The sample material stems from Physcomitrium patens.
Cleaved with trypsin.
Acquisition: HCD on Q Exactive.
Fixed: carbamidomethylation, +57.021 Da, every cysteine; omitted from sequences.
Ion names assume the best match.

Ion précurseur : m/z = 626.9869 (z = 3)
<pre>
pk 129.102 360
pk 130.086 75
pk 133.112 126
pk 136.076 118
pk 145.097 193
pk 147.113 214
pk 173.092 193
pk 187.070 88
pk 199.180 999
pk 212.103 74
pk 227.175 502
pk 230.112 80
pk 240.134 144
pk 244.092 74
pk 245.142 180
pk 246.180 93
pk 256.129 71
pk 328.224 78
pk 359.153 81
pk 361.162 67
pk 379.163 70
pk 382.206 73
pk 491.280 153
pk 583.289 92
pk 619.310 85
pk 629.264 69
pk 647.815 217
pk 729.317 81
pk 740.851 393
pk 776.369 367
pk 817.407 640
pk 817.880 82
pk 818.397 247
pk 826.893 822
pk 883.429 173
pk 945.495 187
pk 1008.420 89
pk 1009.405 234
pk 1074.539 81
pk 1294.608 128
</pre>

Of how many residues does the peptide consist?
It contains 18 residues.

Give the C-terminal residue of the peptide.
K, that is, lysine.

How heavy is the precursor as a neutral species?
The neutral mass is 1877.939 Da, from (m/z − 1.00728) × 3.

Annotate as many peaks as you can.
y1-18 = 129.10, y1-17 = 130.09, Imm-Y = 136.08, internal TA-28 = 145.10, y1 = 147.11, internal TA = 173.09, internal GE = 187.07, a2 = 199.18, internal PN = 212.10, b2 = 227.18, internal TAG = 230.11, internal GEG = 244.09, y2 = 246.18, b3 = 328.22, internal TAGE = 359.15, y5 = 491.28, y11^2 = 619.31, y12^2 = 647.82, y14^2 = 740.85, y15^2 = 776.37, y8 = 817.41, y16-18^2 = 817.88, y16^2 = 826.89, y17^2 = 883.43, y9 = 945.50, y10 = 1074.54, y12 = 1294.61

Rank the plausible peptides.
ILTAGEGYEKPNDGSTVK
Confidence: 99%
Next best: none